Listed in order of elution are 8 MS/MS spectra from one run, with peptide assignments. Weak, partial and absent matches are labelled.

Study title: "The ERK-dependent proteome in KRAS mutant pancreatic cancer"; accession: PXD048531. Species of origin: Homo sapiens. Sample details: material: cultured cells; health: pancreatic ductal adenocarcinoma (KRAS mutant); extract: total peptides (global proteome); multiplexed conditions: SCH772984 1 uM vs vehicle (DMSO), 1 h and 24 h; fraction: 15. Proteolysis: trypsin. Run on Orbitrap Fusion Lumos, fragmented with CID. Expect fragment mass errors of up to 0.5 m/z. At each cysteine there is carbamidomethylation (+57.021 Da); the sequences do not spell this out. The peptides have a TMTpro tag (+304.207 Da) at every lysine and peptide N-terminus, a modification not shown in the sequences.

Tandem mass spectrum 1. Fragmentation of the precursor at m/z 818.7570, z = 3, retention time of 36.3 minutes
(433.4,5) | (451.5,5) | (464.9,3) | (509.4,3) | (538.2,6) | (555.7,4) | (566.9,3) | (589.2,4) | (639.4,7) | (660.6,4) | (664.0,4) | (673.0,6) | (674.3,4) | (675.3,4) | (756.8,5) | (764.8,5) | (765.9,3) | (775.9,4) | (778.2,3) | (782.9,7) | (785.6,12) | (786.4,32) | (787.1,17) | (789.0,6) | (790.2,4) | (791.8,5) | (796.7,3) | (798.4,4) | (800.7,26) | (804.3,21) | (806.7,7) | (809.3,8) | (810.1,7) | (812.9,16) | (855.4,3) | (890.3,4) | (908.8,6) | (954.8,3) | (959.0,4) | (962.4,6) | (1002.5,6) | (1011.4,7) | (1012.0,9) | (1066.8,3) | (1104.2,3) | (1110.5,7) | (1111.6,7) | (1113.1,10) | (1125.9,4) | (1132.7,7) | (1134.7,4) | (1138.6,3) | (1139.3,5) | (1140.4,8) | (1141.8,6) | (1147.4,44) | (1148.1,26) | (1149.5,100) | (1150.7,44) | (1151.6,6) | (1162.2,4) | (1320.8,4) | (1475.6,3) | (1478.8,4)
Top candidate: QNQTTSAVSTPASSETSK plus a sodium ion in place of a proton (+21.982 Da), site not determined
ID confidence: low
Close rivals: none
Peaks accounted for: 812.9: prec-H2O³⁺ | 1132.7: y8 | 639.4: y3 | 959.0: b16²⁺ | 1320.8: y10 | 675.3: b3 | 1134.7: b8

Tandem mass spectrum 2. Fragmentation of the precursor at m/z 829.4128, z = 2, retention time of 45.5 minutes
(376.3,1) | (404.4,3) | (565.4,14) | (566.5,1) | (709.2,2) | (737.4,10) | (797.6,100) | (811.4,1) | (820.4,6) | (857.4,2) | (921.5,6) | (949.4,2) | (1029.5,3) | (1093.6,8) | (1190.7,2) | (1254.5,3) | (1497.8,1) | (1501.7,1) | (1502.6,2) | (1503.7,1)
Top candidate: VSM[+15.9949]APDGN[+0.9840]GGLYR
ID confidence: fairly high
Close rivals: none
Peaks accounted for: 565.4: y5 | 737.4: y7 | 1093.6: b8 | 820.4: prec-H2O²⁺ | 921.5: b6 | 404.4: b1 | 1254.5: y12 | 566.5: y5 M+1 | 376.3: a1

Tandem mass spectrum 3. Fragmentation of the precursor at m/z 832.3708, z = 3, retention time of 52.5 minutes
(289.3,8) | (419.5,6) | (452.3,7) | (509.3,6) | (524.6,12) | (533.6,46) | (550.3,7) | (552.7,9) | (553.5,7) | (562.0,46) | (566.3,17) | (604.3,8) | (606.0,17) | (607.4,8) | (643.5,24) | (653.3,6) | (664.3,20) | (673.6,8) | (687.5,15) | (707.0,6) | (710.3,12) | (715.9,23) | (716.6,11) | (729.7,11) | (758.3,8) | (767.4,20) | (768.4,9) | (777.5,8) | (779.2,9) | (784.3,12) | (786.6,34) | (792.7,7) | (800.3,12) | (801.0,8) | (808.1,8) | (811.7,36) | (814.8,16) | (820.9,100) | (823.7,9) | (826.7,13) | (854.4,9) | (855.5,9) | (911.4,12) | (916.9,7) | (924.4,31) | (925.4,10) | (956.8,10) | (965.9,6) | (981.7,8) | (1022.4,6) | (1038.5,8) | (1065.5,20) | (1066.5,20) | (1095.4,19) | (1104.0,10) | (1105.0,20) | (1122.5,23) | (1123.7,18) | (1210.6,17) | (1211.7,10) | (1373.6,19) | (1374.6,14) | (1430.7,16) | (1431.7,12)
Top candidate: NMGGPYGGGN[+0.9840]YGPGGSGGSGGYGGR
ID confidence: high
Close rivals: none
Peaks accounted for: 562.0: y14²⁺ | 533.6: y13²⁺ | 786.6: y19²⁺ | 924.4: b6 | 643.5: y15²⁺ | 715.9: b12²⁺ | 1122.5: y14 | 664.3: b4 | 1065.5: y13 | 767.4: y9 | 1373.6: b11 | 566.3: y6 | 1210.6: b10 | 1430.7: b12 | 687.5: b11²⁺ | 1374.6: b11 M+1 | 826.7: prec-H2O³⁺ | 1431.7: b12 M+1 | 710.3: y8 | 911.4: y11 | 729.7: y17²⁺ | 1211.7: b10 M+1 | 925.4: b6 M+1 | 1104.0: b22²⁺ | 768.4: y9 M+1 | 854.4: y10 | 552.7: y14-H2O²⁺ | 289.3: y3 | 758.3: y18²⁺ | 607.4: b3 | 1038.5: b8 | 916.9: y21²⁺ | 550.3: b2 | 452.3: y4 | 792.7: b14²⁺ | 509.3: y5 | 653.3: y7 | 1022.4: b21²⁺ | 707.0: b12-H2O²⁺

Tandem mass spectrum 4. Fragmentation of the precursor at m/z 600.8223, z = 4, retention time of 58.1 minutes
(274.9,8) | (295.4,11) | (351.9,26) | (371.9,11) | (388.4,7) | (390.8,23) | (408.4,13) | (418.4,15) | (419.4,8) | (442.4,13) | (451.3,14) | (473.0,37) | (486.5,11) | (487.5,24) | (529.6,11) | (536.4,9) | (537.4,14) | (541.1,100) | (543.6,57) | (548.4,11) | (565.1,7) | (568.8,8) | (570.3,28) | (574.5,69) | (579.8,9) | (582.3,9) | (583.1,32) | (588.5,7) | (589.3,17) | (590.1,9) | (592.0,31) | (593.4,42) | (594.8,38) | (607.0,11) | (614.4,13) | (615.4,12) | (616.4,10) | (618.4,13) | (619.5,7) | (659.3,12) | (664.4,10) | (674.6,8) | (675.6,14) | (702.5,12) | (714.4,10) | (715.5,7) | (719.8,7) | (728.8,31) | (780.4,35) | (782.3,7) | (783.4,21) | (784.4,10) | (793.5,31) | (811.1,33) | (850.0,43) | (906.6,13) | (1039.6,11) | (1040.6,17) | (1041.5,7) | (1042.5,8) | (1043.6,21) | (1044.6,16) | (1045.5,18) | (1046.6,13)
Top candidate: HFLLEEDKPEEPTAH
ID confidence: high
Close rivals: none
Cleavage: one end was not made by the enzyme
Peaks accounted for: 541.1: b8³⁺ | 850.0: y12²⁺ | 594.8: b7²⁺ | 473.0: b5²⁺ | 780.4: y7 | 811.1: b8²⁺ | 728.8: y10²⁺ | 793.5: y11²⁺ | 351.9: b3²⁺ | 390.8: y7²⁺ | 589.3: b2 | 537.4: b6²⁺ | 408.4: b4²⁺ | 442.4: b1 | 906.6: y13²⁺ | 702.5: b3 | 486.5: y10³⁺ | 295.4: b2²⁺ | 607.0: y8²⁺ | 664.4: y9²⁺ | 674.6: a3

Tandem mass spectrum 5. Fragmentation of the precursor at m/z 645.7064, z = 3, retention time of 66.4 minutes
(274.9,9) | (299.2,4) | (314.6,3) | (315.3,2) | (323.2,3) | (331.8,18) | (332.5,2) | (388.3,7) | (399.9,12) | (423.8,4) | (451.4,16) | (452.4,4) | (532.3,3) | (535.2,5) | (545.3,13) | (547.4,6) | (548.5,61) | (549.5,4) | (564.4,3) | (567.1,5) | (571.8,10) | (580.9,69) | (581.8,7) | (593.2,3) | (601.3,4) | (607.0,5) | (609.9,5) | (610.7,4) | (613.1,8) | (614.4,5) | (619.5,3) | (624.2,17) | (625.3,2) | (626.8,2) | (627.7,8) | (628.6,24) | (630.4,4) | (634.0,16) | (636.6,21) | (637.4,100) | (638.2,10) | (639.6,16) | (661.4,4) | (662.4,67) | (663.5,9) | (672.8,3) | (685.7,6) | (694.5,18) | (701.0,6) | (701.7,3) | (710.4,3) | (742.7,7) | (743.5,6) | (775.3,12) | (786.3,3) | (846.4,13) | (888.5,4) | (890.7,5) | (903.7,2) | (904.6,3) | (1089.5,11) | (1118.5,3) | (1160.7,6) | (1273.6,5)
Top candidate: VLEEAN[+0.9840]QAINPK
ID confidence: very low
Close rivals: VLEEANQ[+0.9840]AINPK (very low)
Same sequence; the site is what is uncertain.
Peaks accounted for for the first candidate: 637.4: b9²⁺ | 580.9: y8²⁺ or b8²⁺ | 662.4: y3 | 548.5: y2 | 331.8: y3²⁺ | 694.5: b10²⁺ | 451.4: y1 | 639.6: prec-H2O³⁺ | 545.3: y7²⁺ or b7²⁺ | 846.4: y5 or b5 | 775.3: b4 or y4 | 1089.5: y7 or b7 | 571.8: b8-H2O²⁺ or y8-H2O²⁺ | 274.9: y2²⁺ | 663.5: y3 M+1 | 1273.6: b9 | 549.5: y2 M+1 | 452.4: y1 M+1

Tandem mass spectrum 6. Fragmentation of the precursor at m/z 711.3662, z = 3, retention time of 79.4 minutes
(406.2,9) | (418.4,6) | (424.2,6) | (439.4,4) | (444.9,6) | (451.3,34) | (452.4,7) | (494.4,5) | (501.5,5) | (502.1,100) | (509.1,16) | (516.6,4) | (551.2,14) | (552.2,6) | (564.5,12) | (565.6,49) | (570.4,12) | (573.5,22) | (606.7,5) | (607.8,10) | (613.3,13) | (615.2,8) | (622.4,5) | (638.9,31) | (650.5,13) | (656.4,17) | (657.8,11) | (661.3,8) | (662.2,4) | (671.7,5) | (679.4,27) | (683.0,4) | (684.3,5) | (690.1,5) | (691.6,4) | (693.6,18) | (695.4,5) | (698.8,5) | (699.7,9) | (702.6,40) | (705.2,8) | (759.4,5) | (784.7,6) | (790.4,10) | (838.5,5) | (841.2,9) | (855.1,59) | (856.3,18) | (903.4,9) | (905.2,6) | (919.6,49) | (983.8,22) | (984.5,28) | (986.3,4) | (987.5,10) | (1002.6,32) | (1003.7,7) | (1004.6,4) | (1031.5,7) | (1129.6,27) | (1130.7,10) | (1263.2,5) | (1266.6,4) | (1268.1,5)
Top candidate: LQDEIQNMKEEM[+15.9949]
ID confidence: high
Close rivals: none
Cleavage: one end was not made by the enzyme
Peaks accounted for: 855.1: b9²⁺ | 919.6: b10²⁺ | 638.9: b8²⁺ | 984.5: b11²⁺ | 573.5: b7²⁺ | 551.2: y6²⁺ | 564.5: b7-H2O²⁺ | 790.4: b4 | 987.5: y5 | 406.2: y3-H2O | 903.4: b5 | 615.2: y7²⁺ | 661.3: b3 | 1031.5: b6 | 418.4: b1 | 424.2: y3 | 494.4: y5²⁺ | 838.5: y4-H2O

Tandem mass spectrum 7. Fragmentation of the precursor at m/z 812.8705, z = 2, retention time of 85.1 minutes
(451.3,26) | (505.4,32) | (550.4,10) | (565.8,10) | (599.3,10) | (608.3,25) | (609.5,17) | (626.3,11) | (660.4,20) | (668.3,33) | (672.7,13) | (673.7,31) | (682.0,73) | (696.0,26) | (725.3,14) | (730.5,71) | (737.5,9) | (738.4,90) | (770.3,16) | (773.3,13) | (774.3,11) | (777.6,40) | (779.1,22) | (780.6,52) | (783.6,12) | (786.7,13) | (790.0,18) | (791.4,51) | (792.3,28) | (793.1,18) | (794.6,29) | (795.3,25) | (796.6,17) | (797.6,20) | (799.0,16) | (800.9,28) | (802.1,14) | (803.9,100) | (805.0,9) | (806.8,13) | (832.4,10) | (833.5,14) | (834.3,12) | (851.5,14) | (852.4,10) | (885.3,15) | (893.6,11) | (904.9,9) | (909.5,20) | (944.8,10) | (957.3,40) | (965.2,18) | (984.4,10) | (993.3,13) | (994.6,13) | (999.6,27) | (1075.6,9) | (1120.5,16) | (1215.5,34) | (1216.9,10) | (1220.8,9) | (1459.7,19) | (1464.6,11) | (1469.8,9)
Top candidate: TVYGGGCSEM[+15.9949]LM
ID confidence: low
Close rivals: TVYGGGCSEMLM[+15.9949] (low)
Same sequence; the site is what is uncertain.
Peaks accounted for for the first candidate: 803.9: prec-H2O²⁺ | 957.3: y9 | 1215.5: b9 | 668.3: b3 | 505.4: b2 | 999.6: b7 | 1120.5: y10 | 725.3: b4 | 626.3: y5

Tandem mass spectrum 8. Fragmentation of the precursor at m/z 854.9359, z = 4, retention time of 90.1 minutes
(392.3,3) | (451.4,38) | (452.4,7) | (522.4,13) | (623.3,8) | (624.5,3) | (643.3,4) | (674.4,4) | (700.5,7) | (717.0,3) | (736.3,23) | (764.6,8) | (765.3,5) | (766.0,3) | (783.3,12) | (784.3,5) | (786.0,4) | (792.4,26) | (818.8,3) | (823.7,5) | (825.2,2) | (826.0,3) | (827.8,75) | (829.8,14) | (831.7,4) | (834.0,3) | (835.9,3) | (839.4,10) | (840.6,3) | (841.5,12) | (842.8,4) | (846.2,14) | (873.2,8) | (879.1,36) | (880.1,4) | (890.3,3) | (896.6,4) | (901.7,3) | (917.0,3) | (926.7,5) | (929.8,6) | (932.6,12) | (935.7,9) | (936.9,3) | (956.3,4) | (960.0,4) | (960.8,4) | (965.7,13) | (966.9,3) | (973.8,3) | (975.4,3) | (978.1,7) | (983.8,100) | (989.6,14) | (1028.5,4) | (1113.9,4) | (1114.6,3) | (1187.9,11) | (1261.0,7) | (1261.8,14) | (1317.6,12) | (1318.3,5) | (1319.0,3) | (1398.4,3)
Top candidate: HTGPGILSM[+15.9949]ANAGPNTN[+0.9840]GSQFFICTAK
ID confidence: low
Close rivals: HTGPGILSM[+15.9949]ANAGPN[+0.9840]TNGSQFFICTAK (very low); HTGPGILSM[+15.9949]AN[+0.9840]AGPNTNGSQFFICTAK (very low)
Same sequence; the site is what is uncertain.
Peaks accounted for for the first candidate: 451.4: y1 | 736.3: b12²⁺ or b5-H2O | 522.4: y2 | 783.3: y4 | 1317.6: b23²⁺ | 1187.9: b21²⁺ | 623.3: y3 | 764.6: b13²⁺ | 1261.0: b22²⁺ | 452.4: y1 M+1 | 978.1: b17²⁺ | 784.3: y4 M+1 | 1113.9: b20²⁺ | 643.3: b10²⁺ | 896.6: y5 | 392.3: y4²⁺ | 624.5: y3 M+1